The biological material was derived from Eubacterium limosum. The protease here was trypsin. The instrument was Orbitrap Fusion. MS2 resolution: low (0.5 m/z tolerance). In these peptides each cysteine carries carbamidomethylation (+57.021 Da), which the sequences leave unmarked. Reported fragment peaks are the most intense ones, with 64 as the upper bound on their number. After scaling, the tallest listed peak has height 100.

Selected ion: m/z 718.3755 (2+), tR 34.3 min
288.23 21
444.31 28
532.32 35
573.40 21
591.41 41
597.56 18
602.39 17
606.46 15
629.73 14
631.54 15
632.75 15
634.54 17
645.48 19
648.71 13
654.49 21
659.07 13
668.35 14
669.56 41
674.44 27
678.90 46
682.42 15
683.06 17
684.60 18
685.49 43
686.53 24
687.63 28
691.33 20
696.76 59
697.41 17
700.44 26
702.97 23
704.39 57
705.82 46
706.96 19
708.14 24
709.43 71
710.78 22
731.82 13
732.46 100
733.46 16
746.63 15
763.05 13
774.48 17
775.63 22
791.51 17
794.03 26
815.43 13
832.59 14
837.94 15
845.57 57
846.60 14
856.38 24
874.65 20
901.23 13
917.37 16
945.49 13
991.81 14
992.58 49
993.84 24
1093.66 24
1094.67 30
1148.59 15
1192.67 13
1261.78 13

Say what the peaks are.
y2 at 288.23, y4 at 532.32, y5 at 645.48, y6 at 732.46, y7 at 845.57, y8 at 992.58, y9 at 1093.66, y10 at 1192.67, y11^2+ at 654.49, y12^2+ at 683.06, b5 at 444.31, b6 at 591.41, b7 at 704.39, b8 at 791.51, b11 at 1148.59, b12 at 1261.78, b6-18 at 573.40, parent-18^2+ at 709.43, y6 iso1 at 733.46, y7 iso1 at 846.60

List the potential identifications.
AGDVTFISLEDLR - high

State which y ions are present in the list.
y2, y4, y5, y6, y7, y8, y9, y10, y11 and y12.

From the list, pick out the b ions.
b5, b6, b7, b8, b11 and b12.